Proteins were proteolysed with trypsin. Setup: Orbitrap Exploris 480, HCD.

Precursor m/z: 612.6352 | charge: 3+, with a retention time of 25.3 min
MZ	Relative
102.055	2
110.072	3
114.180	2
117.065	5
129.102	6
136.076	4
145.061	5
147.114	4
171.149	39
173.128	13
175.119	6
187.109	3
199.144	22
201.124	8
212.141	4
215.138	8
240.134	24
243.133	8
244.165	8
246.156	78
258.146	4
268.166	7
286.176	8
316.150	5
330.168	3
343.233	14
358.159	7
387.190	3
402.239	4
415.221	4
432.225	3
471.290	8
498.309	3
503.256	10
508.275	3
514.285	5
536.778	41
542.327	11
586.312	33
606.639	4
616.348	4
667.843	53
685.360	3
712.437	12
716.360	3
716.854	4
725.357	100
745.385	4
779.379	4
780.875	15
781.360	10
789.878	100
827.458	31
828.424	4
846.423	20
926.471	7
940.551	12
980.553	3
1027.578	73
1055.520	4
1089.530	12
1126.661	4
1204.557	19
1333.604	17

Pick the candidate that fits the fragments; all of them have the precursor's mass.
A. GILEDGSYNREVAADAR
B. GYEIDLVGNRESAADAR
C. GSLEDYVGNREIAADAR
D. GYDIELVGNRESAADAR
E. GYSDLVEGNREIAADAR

Choice C, GSLEDYVGNREIAADAR.

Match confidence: 99%
Explained peaks: 102.06 -> imm(E), 117.07 -> a2, 136.08 -> imm(Y), 145.06 -> b2, 173.13 -> int. SL-CO, 175.12 -> y1, 201.12 -> int. SL, 215.14 -> int. LE-CO, 240.13 -> b3-H2O, 243.13 -> int. LE, 246.16 -> y2, 258.15 -> b3, 330.17 -> int. SLE, 358.16 -> int. LED, 387.19 -> b4, 432.23 -> y4, 503.26 -> y5, 536.78 -> y10^2+, 586.31 -> y11^2+, 616.35 -> y6, 667.84 -> y12^2+, 716.36 -> y13-H2O^2+, 725.36 -> y13^2+, 745.39 -> y7, 780.88 -> y14-H2O^2+, 781.36 -> y14-NH3^2+, 789.88 -> y14^2+, 846.42 -> y15^2+, 1055.52 -> y10-NH3